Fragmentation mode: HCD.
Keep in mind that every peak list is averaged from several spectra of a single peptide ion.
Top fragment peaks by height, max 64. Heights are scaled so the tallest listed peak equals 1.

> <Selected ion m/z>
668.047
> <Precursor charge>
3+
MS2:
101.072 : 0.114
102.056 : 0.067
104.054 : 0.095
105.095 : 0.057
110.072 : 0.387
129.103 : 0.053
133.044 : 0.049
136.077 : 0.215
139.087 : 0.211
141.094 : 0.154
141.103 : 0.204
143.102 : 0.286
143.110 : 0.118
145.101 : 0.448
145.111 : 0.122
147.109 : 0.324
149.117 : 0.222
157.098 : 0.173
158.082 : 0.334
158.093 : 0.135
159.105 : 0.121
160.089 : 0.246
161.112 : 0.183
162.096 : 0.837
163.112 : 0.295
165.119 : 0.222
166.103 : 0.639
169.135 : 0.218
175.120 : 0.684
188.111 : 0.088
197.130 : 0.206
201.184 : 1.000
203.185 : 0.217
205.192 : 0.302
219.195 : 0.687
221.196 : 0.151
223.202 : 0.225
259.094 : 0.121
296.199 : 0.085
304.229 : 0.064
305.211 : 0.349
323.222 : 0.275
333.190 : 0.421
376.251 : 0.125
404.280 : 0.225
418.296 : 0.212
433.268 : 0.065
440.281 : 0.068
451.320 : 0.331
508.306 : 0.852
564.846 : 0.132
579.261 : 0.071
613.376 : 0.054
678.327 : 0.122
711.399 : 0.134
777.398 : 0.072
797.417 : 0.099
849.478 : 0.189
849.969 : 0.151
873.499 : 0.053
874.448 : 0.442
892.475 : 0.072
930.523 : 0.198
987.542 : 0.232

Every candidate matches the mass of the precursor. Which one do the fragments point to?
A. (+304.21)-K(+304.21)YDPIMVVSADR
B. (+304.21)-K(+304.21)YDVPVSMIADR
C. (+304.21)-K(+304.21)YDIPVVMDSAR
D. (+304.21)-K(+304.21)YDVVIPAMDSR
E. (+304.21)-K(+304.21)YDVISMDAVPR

Select C ((+304.21)-K(+304.21)YDIPVVMDSAR).

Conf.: 0.99
Peak assignments: 104.054 imm M | 136.077 imm Y | 158.093 y_1-NH3+ | 175.120 y_1+ | 296.199 int(PVV) | 305.211 intact tag | 333.190 y_3+ | 508.306 b_3++ | 564.846 b_4++ | 579.261 y_5+ | 613.376 b_5++ | 678.327 y_6+ | 777.398 y_7+ | 874.448 y_8+ | 987.542 y_9+